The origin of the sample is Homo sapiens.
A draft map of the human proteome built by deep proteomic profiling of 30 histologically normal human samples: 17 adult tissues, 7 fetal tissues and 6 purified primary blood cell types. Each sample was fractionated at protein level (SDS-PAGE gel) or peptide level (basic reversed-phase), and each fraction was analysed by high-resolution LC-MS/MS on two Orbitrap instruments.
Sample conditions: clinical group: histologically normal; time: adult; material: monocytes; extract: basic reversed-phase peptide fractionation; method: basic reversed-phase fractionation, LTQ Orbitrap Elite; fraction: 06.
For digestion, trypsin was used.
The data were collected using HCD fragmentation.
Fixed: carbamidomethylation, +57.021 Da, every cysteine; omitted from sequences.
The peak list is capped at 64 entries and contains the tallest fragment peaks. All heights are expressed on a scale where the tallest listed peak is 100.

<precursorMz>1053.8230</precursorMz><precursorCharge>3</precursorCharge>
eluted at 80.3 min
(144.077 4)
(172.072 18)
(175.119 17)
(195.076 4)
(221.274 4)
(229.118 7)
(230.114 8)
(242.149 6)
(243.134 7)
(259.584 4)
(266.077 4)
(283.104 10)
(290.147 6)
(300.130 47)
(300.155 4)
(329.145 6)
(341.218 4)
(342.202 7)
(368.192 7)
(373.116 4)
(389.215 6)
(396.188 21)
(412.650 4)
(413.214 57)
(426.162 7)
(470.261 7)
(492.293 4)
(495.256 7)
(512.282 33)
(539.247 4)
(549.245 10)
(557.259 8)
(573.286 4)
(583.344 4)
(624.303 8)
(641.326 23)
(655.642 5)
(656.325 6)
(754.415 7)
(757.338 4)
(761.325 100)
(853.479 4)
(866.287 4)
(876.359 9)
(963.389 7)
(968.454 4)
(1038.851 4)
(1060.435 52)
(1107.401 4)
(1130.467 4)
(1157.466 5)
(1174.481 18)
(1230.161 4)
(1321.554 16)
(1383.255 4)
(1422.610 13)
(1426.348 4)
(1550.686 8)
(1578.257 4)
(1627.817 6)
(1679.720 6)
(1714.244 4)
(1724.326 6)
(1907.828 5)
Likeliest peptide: [+43.0058]-QQLVELVAEQADLEQTFNPSDPDCVDR
Reliability: near certain
Chemical formula: C132H207N37O51S
Error: +0.3 ppm
Share of listed intensity explained: 82%
Species: Homo sapiens
Measured neutral mass: 3158.447 Da
Peaks accounted for: 144.077 -> a1; 172.072 -> b1; 175.119 -> y1; 229.118 -> int. VE; 230.114 -> int. QT; 242.149 -> int. QL; 243.134 -> int. EL; 283.104 -> b2-NH3; 290.147 -> y2; 300.130 -> b2; 300.155 -> int. VAE; 329.145 -> int. AEQ; 341.218 -> int. QLV; 342.202 -> int. LVE; 373.116 -> int. PDC; 389.215 -> y3; 396.188 -> b3-NH3; 413.214 -> b3; 470.261 -> int. QLVE; 495.256 -> b4-NH3; 512.282 -> b4; 549.245 -> y4; 624.303 -> b5-NH3; 641.326 -> b5; 754.415 -> b6; 761.325 -> y6; 853.479 -> b7; 876.359 -> y7; 963.389 -> y8; 1060.435 -> y9; 1157.466 -> y10-NH3; 1174.481 -> y10; 1321.554 -> y11; 1422.610 -> y12; 1679.720 -> y14; 1907.828 -> y16